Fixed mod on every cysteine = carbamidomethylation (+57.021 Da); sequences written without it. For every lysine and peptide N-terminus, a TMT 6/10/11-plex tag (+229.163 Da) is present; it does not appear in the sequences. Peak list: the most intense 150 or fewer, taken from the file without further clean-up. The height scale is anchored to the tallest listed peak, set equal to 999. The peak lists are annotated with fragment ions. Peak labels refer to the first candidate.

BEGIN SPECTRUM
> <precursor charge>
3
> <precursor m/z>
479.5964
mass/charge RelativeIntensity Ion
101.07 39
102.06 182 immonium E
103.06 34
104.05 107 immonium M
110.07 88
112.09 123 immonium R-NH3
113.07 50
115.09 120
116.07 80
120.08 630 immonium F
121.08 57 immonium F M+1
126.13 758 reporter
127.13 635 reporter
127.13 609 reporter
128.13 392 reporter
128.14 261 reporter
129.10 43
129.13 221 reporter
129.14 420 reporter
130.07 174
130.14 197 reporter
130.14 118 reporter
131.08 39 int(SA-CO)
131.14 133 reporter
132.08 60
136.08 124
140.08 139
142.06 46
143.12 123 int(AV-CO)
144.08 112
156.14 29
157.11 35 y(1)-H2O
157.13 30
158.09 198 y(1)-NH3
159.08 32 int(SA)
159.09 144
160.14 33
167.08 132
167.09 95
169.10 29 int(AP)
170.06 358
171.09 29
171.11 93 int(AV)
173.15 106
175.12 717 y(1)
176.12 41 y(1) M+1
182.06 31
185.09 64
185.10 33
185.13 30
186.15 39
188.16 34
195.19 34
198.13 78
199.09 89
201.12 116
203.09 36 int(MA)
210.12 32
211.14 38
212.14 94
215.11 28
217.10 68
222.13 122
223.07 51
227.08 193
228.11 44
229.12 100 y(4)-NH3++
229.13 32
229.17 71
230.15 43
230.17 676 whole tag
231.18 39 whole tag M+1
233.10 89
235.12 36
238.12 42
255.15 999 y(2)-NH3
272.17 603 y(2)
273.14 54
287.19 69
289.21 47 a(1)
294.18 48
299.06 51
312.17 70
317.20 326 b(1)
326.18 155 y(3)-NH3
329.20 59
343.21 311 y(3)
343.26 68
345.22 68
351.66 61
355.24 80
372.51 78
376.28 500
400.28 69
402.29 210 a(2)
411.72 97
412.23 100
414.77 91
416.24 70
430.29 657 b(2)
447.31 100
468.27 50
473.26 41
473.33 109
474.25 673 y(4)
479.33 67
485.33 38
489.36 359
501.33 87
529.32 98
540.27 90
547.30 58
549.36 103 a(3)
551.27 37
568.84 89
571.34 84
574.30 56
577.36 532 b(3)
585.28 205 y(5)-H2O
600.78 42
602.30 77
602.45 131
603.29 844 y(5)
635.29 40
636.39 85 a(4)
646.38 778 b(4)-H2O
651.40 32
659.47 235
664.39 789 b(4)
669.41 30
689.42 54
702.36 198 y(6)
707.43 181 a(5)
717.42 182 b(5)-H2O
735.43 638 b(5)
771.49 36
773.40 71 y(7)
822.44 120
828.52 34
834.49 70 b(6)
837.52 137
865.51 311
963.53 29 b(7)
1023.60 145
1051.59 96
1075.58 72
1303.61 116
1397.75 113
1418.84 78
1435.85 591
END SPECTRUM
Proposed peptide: SLFSAVEMAPR
Match confidence: near certain
PTMs: only the fixed ones
Formula: C61[13C]4H106N15[15N]O18S
Theoretical neutral mass: 1435.7696 Da
Matched intensity: 63%
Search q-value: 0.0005
Observed mass: 1435.767 Da
Order not fixed by the main ion series: none

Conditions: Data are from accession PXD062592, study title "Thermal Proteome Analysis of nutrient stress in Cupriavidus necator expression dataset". The sample was sourced from Cupriavidus necator H16. Conditions of this sample: strain: H16; material: cells. Digestion was done with trypsin. Acquisition was done on Q Exactive. Note that fragments of known charge are reported as if singly charged.